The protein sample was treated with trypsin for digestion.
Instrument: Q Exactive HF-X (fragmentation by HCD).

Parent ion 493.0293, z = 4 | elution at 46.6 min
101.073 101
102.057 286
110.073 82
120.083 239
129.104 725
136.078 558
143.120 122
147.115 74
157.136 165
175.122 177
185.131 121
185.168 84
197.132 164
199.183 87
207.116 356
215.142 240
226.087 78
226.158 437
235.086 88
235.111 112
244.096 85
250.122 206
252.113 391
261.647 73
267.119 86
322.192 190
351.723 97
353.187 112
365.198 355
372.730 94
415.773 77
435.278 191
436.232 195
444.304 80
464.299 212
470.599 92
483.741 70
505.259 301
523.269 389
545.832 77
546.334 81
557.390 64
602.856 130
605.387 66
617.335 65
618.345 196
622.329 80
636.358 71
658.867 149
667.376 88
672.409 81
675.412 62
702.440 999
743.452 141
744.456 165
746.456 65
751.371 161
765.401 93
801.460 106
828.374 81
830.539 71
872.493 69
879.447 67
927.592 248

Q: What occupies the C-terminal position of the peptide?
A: Arginine, R.

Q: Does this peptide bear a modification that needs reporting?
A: None.

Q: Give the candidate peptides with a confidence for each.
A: NHIASIENYPKPGIIFR 99%

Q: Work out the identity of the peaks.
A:
| m/z | ion |
|---|---|
| 102.06 | imm E |
| 110.07 | imm H |
| 120.08 | imm F |
| 136.08 | imm Y |
| 157.14 | internal IA-CO |
| 175.12 | y1 |
| 185.13 | internal IA |
| 226.09 | internal EN-H2O |
| 226.16 | internal PK |
| 235.09 | b2-NH3 |
| 244.10 | internal EN |
| 252.11 | b2 |
| 322.19 | y2 |
| 351.72 | y6(2+) |
| 365.20 | b3 |
| 415.77 | y7(2+) |
| 435.28 | y3 |
| 436.23 | b4 |
| 464.30 | y8(2+) |
| 505.26 | b5-H2O |
| 523.27 | b5 |
| 545.83 | y9(2+) |
| 546.33 | y9(2+)+i |
| 602.86 | y10(2+) |
| 605.39 | y5 |
| 618.35 | b6-H2O |
| 636.36 | b6 |
| 658.87 | y11-NH3(2+) |
| 667.38 | y11(2+) |
| 702.44 | y6 |
| 765.40 | b7 |
| 830.54 | y7 |
| 879.45 | b8 |
| 927.59 | y8 |

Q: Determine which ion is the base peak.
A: The peak at m/z 702.440 is assigned to y6, which represents the last 6 residues (PGIIFR), charge 1+.

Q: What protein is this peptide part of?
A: Adenine phosphoribosyltransferase (apt, A0A1D2L5C2, Brochothrix thermosphacta), residues 8 to 24.